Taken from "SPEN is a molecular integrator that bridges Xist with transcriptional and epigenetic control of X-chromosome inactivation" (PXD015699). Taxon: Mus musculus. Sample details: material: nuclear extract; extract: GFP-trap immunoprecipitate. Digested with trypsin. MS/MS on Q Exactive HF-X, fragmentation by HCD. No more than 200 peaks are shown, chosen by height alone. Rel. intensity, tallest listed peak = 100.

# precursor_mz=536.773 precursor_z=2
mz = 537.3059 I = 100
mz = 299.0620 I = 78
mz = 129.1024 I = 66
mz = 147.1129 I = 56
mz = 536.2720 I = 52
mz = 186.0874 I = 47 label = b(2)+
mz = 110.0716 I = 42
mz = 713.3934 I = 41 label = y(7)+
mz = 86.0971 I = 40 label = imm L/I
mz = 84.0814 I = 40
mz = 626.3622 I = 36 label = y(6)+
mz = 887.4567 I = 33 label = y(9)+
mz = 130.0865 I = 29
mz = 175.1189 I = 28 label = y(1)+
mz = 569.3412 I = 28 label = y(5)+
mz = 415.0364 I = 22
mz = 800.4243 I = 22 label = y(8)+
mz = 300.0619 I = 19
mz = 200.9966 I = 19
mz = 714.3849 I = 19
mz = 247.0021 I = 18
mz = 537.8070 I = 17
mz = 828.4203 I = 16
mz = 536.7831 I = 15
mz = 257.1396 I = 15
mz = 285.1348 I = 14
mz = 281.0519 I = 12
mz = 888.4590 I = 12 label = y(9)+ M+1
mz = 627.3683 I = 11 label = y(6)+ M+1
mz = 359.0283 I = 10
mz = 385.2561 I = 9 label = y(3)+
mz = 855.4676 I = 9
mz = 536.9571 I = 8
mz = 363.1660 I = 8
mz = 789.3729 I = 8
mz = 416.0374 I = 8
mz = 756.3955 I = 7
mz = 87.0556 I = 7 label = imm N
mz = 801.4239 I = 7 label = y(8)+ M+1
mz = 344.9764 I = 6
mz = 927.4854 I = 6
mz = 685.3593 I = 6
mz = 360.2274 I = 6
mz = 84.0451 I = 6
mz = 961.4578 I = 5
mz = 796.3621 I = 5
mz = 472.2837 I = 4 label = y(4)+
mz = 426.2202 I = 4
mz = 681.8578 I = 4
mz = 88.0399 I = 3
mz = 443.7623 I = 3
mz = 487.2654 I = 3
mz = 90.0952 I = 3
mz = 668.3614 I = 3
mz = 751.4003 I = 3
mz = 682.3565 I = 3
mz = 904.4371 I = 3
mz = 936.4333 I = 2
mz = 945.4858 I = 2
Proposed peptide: ANSSSGPSPLR 0.99
Formula: C43H73N15O17; Monoisotopic mass: 1071.5309 Da; Bonds covered: 8 of 10; Organism: Mus musculus; Neutral mass: 1071.531 Da; Residues whose order the peaks leave open: A1-N2, P9-L10